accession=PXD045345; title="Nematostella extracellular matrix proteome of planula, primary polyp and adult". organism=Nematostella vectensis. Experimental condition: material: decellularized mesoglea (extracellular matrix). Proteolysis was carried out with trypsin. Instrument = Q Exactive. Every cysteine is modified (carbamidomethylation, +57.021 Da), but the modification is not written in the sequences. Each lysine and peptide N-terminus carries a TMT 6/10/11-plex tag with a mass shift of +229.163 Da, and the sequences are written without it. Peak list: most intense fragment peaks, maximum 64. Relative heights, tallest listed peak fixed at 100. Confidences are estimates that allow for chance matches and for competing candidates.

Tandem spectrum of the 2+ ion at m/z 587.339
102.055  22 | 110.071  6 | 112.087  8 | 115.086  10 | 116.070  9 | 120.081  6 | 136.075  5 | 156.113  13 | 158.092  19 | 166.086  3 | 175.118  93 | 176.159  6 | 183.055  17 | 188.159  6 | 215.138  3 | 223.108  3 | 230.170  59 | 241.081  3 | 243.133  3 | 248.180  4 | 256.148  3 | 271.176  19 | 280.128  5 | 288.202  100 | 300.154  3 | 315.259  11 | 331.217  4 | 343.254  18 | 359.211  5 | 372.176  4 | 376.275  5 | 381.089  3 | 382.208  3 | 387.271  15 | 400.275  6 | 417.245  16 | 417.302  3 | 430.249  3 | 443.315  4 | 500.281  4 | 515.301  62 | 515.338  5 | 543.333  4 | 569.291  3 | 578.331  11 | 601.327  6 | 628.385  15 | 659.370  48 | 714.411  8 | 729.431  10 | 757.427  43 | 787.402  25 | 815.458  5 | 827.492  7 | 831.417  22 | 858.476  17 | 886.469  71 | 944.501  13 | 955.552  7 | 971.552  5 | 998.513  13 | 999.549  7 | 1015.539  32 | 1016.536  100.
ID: LGDLEEIR (firm, 99%)
Calculated mass: 1172.6604 Da; Share of listed intensity explained: 65%; Cleavages seen: 7 of 7; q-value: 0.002; Order taken from the database: none
Ion assignments: y2 = 288.202, y1 = 175.118, b6 = 886.469, b3 = 515.301, cleaved tag = 230.170, y5 = 659.370, b5 = 757.427, y7 = 831.417, immonium E = 102.055, y1-NH3 = 158.092, y2-NH3 = 271.176, b1 = 343.254, a6 = 858.476, y3 = 417.245, b4 = 628.385, a1 = 315.259, p-H2O^2+ = 578.331, a5 = 729.431, immonium R-NH3 = 112.087, b7 = 999.549, b2 = 400.275, a7 = 971.552, internal LEE = 372.176, internal LE-CO = 215.138, internal LE = 243.133